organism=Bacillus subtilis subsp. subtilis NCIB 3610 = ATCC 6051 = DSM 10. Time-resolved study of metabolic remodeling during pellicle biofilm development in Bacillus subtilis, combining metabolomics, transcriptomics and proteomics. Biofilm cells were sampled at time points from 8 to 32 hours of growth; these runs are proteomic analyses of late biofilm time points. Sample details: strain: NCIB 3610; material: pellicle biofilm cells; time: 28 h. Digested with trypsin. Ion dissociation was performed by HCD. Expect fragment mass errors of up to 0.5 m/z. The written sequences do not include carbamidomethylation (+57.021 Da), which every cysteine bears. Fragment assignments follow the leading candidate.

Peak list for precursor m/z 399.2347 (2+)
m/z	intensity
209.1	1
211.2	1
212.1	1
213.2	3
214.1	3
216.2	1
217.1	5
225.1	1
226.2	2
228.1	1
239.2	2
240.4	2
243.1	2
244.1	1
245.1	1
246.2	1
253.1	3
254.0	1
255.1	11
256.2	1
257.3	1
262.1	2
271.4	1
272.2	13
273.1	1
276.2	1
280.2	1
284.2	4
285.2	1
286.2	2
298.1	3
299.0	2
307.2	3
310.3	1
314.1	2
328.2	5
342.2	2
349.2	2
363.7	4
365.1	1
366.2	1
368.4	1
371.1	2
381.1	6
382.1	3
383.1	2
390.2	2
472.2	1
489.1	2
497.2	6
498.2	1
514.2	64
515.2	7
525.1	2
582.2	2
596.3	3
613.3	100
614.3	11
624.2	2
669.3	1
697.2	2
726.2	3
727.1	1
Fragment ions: y2 +PR = 272.2, y4 +NQ = 514.2, y5 +V = 613.3, y5^2+ = 307.2, y6 +L = 726.2, y6^2+ = 363.7, b3 +ALV = 284.2, y2-NH3 = 255.1, y4-NH3 = 497.2, y5-NH3 = 596.3, b4-NH3 = 381.1, y4-NH3 iso1 = 498.2, y4 iso1 = 515.2, y5 iso1 = 614.3, y6 iso1 = 727.1
Best candidate: ALVNQPR (0.95)
Mods: none | Calculated mass: 796.4555 Da | Precursor error: -0.9 ppm | Bond coverage: 4 of 6 | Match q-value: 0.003 | Source protein: Uncharacterized ABC transporter ATP-binding protein YvrO (yvrO, O34979) | Organism: Bacillus subtilis | Measured neutral mass: 796.455 Da | Order not fixed by the main ion series: N4-Q5, P6-R7